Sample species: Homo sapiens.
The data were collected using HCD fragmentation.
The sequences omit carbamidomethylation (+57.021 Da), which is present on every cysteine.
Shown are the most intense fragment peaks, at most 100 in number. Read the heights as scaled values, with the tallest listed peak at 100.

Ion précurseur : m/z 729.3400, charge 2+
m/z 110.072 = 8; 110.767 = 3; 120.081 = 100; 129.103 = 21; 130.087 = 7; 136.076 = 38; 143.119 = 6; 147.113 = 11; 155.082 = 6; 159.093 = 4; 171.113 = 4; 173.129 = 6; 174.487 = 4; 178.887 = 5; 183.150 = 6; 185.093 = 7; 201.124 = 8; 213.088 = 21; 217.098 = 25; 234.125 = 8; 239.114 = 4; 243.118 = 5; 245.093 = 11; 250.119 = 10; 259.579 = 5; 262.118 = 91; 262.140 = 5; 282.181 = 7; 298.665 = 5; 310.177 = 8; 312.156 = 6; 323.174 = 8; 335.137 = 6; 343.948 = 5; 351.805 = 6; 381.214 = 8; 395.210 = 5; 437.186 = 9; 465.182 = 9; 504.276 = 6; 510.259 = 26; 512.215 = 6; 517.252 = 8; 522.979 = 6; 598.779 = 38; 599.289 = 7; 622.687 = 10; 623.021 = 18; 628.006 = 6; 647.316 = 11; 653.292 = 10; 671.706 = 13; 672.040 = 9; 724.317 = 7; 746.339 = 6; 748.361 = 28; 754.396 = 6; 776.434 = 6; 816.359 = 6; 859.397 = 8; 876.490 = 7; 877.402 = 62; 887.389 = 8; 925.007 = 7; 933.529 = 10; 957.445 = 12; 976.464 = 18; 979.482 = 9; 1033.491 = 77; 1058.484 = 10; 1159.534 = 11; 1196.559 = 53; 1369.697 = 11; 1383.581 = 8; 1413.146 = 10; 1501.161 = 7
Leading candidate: FNYGVETHEAYK
Match confidence: 0.99
Chemical formula: C67H92N16O21 | Precursor error: +2.2 ppm | Bonds covered: 10 of 11 | From protein: Ribosyldihydronicotinamide dehydrogenase [quinone] (NQO2, P16083) | Location: 66-77 | Observed mass: 1456.665 Da | Residues the ladder does not order: F1-N2
Peak assignments:
147.113 → y1 +K
310.177 → y2 +Y
381.214 → y3 +A
510.259 → y4 +E
647.316 → y5 +H
748.361 → y6 +T
877.402 → y7 +E
976.464 → y8 +V
1033.491 → y9 +G
517.252 → y9(2+)
1196.559 → y10 +Y
598.779 → y10(2+)
262.118 → b2 +FN
129.103 → y1-H2O
130.087 → y1-NH3
859.397 → y7-H2O
245.093 → b2-NH3
465.182 → b4-NH3
234.125 → a2
239.114 → internal TH
335.137 → internal NYG
110.072 → H immonium
120.081 → F immonium
136.076 → Y immonium